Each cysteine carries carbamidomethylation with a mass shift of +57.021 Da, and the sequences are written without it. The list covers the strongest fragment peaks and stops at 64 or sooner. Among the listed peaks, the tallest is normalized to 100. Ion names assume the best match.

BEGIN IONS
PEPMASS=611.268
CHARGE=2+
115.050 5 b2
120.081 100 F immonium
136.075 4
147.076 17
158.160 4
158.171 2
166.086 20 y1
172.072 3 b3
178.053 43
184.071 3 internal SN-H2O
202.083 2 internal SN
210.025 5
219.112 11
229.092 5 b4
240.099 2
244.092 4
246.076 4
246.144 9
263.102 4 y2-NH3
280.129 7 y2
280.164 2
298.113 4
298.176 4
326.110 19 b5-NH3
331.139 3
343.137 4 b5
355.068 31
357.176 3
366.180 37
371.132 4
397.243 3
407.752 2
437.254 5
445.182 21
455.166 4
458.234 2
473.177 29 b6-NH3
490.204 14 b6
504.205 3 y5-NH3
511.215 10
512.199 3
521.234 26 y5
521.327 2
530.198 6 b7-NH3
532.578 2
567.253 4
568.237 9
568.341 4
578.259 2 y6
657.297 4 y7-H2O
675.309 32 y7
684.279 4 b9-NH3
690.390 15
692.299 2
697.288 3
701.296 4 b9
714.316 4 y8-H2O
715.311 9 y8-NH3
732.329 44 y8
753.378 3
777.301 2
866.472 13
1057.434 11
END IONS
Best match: GGGGNFGPGPGSNF
Chance of being right: 99%
Modifications: none; Chemical formula: C53H72N16O18; Monoisotopic mass: 1220.5210 Da; Matched intensity: 53%; Backbone bonds with an ion: 10 of 13; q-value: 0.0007; Protein: Heterogeneous nuclear ribonucleoproteins A2/B1 (HNRNPA2B1, P22626); Precursor neutral mass: 1220.521 Da; Cleavage: one end was not made by the enzyme

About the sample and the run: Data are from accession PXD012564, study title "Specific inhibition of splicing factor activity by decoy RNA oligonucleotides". Sample organism: Homo sapiens. Sample conditions: strain: HEK293; material: nuclear extract; extract: biotinylated RNA oligonucleotide pull-down. The proteins were cleaved with trypsin. The instrument was Q Exactive. Charge deconvolution was applied to those fragments whose charge was readable.